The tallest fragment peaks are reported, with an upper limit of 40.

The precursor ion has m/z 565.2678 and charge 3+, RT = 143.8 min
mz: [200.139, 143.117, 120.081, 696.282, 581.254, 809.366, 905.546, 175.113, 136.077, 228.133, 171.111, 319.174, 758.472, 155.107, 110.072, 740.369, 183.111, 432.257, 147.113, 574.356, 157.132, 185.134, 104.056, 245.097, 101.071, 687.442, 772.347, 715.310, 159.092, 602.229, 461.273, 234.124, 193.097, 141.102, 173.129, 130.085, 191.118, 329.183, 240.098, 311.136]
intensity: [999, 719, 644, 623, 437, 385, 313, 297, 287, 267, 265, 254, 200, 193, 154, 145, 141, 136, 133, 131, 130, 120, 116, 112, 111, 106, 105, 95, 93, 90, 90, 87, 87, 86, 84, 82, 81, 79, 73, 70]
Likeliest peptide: GLGTDEQAIIDC(mmts)LGSR (prob. 99%)
Theoretical neutral mass: 1692.7811 Da | Mass error: +0.3 ppm | Share of listed intensity explained: 51% | Bond coverage: 9 of 15 | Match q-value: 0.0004 | Precursor neutral mass: 1692.782 Da | Order not shown by the fragments: G1-L2, D5-A8, G14-R16
Peak identities: y3 (319.174), y4 (432.257), y5 (581.254), y6 (696.282), y7 (809.366), b2 (171.111), b3 (228.133), b4 (329.183), b8 (772.347), a2 (143.117), a3 (200.139), imm Q (101.071)

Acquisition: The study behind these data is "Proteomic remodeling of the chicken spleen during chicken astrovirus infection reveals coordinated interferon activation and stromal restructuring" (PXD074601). The sample was taken from Gallus gallus. Sample details: strain: specific-pathogen-free White Leghorn; material: spleen; time: 4 days post-infection. Digestion was done with trypsin. The spectra were recorded on Q Exactive.